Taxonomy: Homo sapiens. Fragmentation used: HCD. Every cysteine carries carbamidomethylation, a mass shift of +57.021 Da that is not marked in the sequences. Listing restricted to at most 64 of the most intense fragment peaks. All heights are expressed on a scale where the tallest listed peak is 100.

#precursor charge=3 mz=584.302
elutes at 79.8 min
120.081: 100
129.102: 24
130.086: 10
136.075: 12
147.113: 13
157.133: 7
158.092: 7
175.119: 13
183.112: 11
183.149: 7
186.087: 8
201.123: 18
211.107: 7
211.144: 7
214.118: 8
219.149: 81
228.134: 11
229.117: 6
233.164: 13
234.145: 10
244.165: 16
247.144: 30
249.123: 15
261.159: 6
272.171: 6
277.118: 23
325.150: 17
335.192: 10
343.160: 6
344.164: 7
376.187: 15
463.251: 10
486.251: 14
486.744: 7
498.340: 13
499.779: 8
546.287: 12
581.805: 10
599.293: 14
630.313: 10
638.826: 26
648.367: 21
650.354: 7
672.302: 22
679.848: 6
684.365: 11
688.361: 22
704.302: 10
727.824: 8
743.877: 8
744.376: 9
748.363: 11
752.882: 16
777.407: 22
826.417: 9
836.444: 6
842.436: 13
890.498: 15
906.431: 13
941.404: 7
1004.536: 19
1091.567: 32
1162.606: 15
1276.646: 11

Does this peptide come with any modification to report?
No, none to report.

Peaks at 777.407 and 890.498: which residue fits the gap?
Taking the difference yields 113.091, in agreement with leucine or isoleucine (L/I), residue mass 113.084.

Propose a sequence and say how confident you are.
{"VFEVNASNLEKQTSKG": "99%"}

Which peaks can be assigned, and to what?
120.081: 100 imm. F
129.102: 24 unknown
130.086: 10 unknown
136.075: 12 unknown
147.113: 13 unknown
157.133: 7 unknown
158.092: 7 internal NA-CO
175.119: 13 unknown
183.112: 11 unknown
183.149: 7 unknown
186.087: 8 internal NA
201.123: 18 internal EV-CO
211.107: 7 internal EV-H2O
211.144: 7 unknown
214.118: 8 internal VN
219.149: 81 a(2)
228.134: 11 internal NL
229.117: 6 internal EV
233.164: 13 unknown
234.145: 10 unknown
244.165: 16 unknown
247.144: 30 b(2)
249.123: 15 internal FE-CO
261.159: 6 unknown
272.171: 6 unknown
277.118: 23 internal FE
325.150: 17 internal EVN-H2O
335.192: 10 unknown
343.160: 6 internal EVN
344.164: 7 unknown
376.187: 15 b(3)
463.251: 10 unknown
486.251: 14 unknown
486.744: 7 unknown
498.340: 13 unknown
499.779: 8 unknown
546.287: 12 y(10)++
581.805: 10 y(11)++
599.293: 14 unknown
630.313: 10 y(12)-NH3++
638.826: 26 y(12)++
648.367: 21 y(6)
650.354: 7 unknown
672.302: 22 unknown
679.848: 6 y(13)-NH3++
684.365: 11 unknown
688.361: 22 y(13)++
704.302: 10 unknown
727.824: 8 unknown
743.877: 8 y(14)-H2O++
744.376: 9 y(14)-NH3++
748.363: 11 unknown
752.882: 16 y(14)++
777.407: 22 y(7)
826.417: 9 y(15)++
836.444: 6 unknown
842.436: 13 unknown
890.498: 15 y(8)
906.431: 13 unknown
941.404: 7 unknown
1004.536: 19 y(9)
1091.567: 32 y(10)
1162.606: 15 y(11)
1276.646: 11 y(12)

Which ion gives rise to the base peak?
m/z 120.081 = imm. F; the immonium ion of phenylalanine.